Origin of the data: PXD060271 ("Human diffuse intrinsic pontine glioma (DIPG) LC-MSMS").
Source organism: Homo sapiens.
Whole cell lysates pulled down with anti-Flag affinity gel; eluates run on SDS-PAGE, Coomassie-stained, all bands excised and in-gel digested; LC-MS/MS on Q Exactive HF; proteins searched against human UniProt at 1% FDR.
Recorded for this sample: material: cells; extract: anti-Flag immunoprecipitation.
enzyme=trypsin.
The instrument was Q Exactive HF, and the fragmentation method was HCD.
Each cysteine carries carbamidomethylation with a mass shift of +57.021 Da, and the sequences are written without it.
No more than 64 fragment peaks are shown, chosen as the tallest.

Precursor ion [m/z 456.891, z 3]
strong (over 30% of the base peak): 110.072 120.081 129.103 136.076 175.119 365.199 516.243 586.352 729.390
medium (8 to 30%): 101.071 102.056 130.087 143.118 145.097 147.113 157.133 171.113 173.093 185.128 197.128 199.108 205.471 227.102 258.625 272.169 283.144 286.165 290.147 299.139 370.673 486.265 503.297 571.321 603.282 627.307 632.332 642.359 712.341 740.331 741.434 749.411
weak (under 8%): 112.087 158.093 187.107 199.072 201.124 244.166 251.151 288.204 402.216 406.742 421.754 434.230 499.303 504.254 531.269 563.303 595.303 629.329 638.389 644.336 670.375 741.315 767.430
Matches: unidentified
Measured neutral mass: 1367.651 Da